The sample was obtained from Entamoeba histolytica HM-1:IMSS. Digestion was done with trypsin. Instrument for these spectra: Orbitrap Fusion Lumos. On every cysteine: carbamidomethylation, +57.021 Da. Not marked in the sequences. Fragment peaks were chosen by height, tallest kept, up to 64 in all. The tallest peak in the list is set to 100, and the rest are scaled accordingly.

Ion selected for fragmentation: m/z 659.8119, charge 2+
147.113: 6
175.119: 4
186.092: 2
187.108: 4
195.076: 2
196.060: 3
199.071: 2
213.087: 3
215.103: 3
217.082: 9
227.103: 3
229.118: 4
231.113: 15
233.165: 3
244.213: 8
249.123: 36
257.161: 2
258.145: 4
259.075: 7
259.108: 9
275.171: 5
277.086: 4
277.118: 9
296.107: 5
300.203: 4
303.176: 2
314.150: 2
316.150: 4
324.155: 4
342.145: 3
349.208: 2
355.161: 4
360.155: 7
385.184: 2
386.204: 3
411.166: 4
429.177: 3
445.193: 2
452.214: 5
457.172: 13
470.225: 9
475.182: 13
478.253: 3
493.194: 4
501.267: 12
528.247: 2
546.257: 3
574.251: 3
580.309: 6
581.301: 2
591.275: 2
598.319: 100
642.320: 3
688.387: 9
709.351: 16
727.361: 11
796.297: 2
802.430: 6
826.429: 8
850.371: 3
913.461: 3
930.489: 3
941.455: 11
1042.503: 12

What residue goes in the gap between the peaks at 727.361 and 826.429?
A residue mass of 99.068, that of valine (V), matches the observed gap of 99.068.

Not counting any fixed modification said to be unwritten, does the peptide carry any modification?
No, nothing to report.

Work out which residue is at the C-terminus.
Lysine, written K.

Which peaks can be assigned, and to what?
147.113 [y1 +K], 275.171 [y2 +Q], 501.267 [y4 +PE], 598.319 [y5 +P], 727.361 [y6 +E], 826.429 [y7 +V], 941.455 [y8 +D], 1042.503 [y9 +T], 277.118 [b2 +EF], 493.194 [b4 +TD], 257.161 [y2-H2O], 258.145 [y2-NH3], 386.204 [y3-H2O], 580.309 [y5-H2O], 709.351 [y6-H2O], 259.108 [b2-H2O], 360.155 [b3-H2O], 475.182 [b4-H2O], 574.251 [b5-H2O], 249.123 [a2], 187.108 [DV-CO internal], 199.071 [TD-H2O internal], 215.103 [DV internal], 217.082 [TD internal], 227.103 [EP internal], 229.118 [VE internal], 316.150 [TDV internal], 324.155 [EPP internal], 355.161 [PEQ internal], 445.193 [TDVE internal], 452.214 [PPEQ internal]

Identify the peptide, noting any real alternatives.
EFTDVEPPEQK (0.99)